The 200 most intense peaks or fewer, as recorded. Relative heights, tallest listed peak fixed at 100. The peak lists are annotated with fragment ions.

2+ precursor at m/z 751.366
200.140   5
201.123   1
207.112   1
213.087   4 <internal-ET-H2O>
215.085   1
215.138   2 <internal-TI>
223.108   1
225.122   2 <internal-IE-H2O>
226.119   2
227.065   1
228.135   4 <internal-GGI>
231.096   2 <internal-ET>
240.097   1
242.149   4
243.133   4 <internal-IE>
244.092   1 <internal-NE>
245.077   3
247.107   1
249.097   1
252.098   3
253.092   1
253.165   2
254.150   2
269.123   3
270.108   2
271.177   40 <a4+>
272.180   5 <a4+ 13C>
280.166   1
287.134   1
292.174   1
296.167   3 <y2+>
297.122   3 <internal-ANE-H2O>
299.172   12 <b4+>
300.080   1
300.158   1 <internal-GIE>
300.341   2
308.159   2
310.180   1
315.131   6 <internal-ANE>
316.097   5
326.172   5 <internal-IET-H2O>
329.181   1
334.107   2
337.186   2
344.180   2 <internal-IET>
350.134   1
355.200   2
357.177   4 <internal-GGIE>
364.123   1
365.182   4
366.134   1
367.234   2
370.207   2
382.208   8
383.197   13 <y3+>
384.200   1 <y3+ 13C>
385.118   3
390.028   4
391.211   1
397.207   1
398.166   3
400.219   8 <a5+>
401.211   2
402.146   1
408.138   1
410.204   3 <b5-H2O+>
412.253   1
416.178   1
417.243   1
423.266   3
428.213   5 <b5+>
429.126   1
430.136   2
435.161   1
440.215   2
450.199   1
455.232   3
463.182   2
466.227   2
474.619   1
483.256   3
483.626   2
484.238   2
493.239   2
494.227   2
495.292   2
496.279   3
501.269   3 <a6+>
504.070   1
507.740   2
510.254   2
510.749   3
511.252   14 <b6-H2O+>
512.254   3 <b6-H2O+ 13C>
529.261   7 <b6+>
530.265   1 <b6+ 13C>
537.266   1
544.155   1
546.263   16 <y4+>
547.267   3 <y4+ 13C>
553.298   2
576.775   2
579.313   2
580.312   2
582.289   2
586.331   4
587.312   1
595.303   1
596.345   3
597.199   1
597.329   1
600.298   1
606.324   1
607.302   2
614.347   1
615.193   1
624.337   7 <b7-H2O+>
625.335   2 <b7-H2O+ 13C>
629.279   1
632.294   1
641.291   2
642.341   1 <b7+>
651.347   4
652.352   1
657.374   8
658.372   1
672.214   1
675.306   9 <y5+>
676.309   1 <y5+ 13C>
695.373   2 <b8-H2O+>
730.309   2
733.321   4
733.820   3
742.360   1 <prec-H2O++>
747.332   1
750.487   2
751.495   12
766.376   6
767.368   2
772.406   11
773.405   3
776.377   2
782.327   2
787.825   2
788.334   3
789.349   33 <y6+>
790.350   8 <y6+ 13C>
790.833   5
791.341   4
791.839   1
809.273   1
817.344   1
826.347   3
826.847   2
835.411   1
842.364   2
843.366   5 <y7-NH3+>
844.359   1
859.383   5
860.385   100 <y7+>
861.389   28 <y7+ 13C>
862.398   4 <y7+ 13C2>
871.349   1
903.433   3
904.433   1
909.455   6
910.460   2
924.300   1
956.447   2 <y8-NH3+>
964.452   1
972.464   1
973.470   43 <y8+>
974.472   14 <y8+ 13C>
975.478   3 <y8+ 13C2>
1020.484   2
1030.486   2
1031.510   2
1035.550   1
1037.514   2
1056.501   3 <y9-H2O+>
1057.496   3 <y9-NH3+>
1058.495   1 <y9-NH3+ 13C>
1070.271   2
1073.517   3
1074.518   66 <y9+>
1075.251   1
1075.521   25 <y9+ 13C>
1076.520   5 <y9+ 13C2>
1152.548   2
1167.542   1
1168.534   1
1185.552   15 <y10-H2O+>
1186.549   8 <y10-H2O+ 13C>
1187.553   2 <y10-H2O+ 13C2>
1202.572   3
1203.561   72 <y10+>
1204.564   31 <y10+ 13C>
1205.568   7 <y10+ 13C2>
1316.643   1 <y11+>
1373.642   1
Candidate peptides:
* AGGIETIANEYSDR[Label:13C(6)] (99%)
Calculated mass: 1500.7152 Da; Bonds covered: 10 of 13; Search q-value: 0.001; Organism: Homo sapiens; Measured neutral mass: 1500.717 Da; Stretches of unproven order: A1-G3, D13-R14

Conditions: Taxonomy: Homo sapiens. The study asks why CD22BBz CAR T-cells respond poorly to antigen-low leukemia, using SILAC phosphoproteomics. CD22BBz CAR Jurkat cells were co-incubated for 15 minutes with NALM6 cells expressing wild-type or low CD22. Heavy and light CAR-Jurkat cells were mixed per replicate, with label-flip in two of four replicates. Experimental condition: strain: Jurkat (CD22BBz CAR clone) co-incubated with NALM6; material: cells; time: 15 min co-incubation; extract: phosphopeptides (TiO2 and Fe-NTA enrichment); fraction: high pH fraction 6. Protease for the digest: trypsin. Tandem mass spectra were obtained on Q Exactive HF-X by means of HCD fragmentation.